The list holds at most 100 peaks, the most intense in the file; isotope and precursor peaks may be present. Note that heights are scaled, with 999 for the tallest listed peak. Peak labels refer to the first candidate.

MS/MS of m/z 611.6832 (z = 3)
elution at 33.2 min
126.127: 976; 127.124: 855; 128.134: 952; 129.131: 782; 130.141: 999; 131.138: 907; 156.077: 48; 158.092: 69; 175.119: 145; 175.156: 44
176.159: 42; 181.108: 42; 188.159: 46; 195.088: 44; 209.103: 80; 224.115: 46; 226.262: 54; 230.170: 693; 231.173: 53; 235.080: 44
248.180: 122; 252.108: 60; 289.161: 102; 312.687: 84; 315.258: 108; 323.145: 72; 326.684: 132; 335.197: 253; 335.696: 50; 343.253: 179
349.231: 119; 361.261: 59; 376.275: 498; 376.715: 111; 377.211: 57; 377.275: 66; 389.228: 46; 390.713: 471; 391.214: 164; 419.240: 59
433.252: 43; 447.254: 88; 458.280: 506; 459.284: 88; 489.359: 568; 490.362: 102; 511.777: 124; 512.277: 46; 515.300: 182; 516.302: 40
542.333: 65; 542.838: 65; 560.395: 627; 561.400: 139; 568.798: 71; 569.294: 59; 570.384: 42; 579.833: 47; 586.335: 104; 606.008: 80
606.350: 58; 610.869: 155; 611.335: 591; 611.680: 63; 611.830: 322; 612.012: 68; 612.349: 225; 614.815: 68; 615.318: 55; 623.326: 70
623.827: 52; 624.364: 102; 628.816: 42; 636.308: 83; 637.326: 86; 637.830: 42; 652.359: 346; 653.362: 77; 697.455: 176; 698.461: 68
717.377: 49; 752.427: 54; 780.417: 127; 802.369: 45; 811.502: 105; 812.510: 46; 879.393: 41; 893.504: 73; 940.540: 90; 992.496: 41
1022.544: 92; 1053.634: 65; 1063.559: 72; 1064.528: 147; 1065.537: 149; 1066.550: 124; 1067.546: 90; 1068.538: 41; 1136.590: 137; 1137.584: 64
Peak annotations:
  376.28 y1 +K[TMT6plex]
  489.36 y2 +L
  560.40 y3 +A
  697.46 y4 +H
  349.23 y4(2+)
  811.50 y5 +N
  940.54 y6 +E
  343.25 b1 +[TMT6plex]-L
  458.28 b2 +N[Deamidated]
  515.30 b3 +G
  652.36 b4 +H
  326.68 b4(2+)
  780.42 b5 +Q
  390.71 b5(2+)
  893.50 b6 +L
  447.25 b6(2+)
  1022.54 b7 +E
  511.78 b7(2+)
  1136.59 b8 +N
  568.80 b8(2+)
  637.33 b9(2+) +H
  628.82 b9-17(2+)
  315.26 a1
  624.36 a4
  752.43 a5
  606.01 precursor-17(3+)
  611.68 precursor(3+)
  181.11 internal HA-28
  195.09 internal GH
  209.10 internal HA
  224.12 internal NH-28
  252.11 internal NH
  323.15 internal GHQ
  230.17 cleaved tag
  126.13 reporter ion
  127.12 reporter ion
  128.13 reporter ion
  129.13 reporter ion
  130.14 reporter ion
  131.14 reporter ion
  231.17 cleaved tag+i
  377.28 y1+i
  391.21 b5(2+)+i
  459.28 b2+i
  490.36 y2+i
  512.28 b7(2+)+i
  516.30 b3+i
  561.40 y3+i
  569.29 b8(2+)+i
  612.01 precursor(3+)+i
  637.83 b9(2+)+i
  653.36 b4+i
  698.46 y4+i
  812.51 y5+i
  1137.58 b8+i
Suggested sequence: [TMT6plex]-LN[Deamidated]GHQLENHALK[TMT6plex]
Confidence: 99%
Modifications: a TMT 6/10/11-plex tag on the N-terminus, deamidation on N2 and a TMT 6/10/11-plex tag on K12
Molecular formula: C75[13C]8H135N21[15N]2O23
Cleavages seen: 11 of 11
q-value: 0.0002
Protein match: Insulin-like growth factor 2 mRNA-binding protein 1 (IGF2BP1, Q9NZI8)
Location: 139-150
Taxon: Homo sapiens
Stretches of unproven order: none

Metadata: Sample organism: Homo sapiens. The sample: strain: SaOS-2; material: osteosarcoma cells; tmt mix: MST4 overexpression and empty vector control, three replicates each. Proteins were subjected to digestion with trypsin. MS instrument: Orbitrap Fusion | fragmentation: HCD.